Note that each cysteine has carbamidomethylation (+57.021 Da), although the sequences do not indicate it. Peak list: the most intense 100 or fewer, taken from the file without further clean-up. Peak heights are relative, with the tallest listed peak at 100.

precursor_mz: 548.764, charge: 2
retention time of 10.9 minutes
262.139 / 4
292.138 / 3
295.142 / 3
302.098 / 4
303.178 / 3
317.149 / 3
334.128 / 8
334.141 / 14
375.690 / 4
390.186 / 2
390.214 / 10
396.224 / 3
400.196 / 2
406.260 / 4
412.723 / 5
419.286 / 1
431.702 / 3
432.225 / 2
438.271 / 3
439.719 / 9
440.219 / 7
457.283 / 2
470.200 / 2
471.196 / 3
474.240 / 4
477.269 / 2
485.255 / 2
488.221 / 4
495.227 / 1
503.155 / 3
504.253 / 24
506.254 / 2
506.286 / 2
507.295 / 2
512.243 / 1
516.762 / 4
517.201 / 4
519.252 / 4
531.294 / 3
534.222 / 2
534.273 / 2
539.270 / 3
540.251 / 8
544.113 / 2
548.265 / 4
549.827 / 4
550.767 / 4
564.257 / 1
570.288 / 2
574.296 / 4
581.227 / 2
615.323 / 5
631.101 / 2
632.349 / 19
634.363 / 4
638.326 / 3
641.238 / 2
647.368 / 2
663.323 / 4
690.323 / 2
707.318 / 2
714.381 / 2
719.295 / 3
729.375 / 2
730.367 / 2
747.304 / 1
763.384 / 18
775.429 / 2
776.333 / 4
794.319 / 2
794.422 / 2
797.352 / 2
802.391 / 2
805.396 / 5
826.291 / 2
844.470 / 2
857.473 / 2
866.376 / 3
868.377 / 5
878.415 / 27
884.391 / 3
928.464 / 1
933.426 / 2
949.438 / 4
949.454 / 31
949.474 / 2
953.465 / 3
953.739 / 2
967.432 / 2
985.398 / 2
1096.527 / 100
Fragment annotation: 303.178 = y3 +AGR; 390.214 = y4 +S; 504.253 = y5 +N; 632.349 = y6 +K; 763.384 = y7 +M; 878.415 = y8 +D; 949.454 = y9 +A; 334.141 = b3 +FAD; 707.318 = b6 +MKN; 615.323 = y6-NH3; 776.333 = b7-H2O; 540.251 = prec-NH3++; 1096.527 = prec
Best candidate: FADMKNSAGR, near certain
Theoretical neutral mass: 1095.5131 Da
Source protein: Probable cytosol aminopeptidase (pepA, Q57E51)
Residues: 428-437
Protein's organism: Brucella abortus
Precursor neutral mass: 1095.513 Da

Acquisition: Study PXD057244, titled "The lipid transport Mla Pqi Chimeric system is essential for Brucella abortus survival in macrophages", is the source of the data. The sample under study is from Brucella abortus. Recorded for this sample: material: cell lysate; extract: Strep-tag affinity pull-down of MpcA (MagStrep XT beads). Enzyme: trypsin. The data come from timsTOF Pro.